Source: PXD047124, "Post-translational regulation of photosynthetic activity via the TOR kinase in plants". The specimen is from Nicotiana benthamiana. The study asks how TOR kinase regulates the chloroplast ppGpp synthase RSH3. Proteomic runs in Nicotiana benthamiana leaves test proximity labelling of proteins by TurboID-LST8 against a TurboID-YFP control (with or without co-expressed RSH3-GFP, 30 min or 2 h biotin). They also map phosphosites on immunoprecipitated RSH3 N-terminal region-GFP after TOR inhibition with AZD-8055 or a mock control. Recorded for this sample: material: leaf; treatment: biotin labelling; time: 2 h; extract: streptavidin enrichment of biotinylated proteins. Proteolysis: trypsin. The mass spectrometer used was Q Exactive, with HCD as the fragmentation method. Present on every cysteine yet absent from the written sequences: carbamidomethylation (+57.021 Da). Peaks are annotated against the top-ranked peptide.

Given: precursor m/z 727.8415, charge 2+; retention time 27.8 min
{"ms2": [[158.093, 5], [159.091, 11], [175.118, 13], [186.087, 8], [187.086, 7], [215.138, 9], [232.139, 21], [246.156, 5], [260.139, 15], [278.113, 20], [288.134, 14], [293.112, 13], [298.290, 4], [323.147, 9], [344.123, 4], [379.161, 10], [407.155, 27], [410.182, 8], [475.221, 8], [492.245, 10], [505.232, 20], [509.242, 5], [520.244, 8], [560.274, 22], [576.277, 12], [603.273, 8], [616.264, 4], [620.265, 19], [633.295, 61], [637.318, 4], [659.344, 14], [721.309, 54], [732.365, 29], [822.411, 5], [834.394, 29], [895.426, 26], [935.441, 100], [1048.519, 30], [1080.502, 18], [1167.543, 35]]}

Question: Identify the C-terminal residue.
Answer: Arginine (R).

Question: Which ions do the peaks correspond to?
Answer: {"175.118": "y1 +R", "232.139": "y2 +G", "505.232": "y5 +ASD", "620.265": "y6 +D", "721.309": "y7 +T", "834.394": "y8 +I", "935.441": "y9 +T", "1048.519": "y10 +I", "278.113": "b3 +GGY", "407.155": "b4 +E", "520.244": "b5 +I", "158.093": "y1-NH3", "603.273": "b6-H2O", "379.161": "a4", "492.245": "a5", "215.138": "internal IT", "293.112": "internal YE"}

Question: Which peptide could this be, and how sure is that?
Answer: GGYEITITDASDGR (high, 99%)

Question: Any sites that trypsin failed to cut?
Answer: The peptide contains none.

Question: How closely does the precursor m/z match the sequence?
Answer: We calculate m/z 727.8415, so the error is 0.0 ppm.

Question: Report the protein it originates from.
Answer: Cytochrome f (petA, Q3C1I8, Nicotiana sylvestris), residues 223 to 236.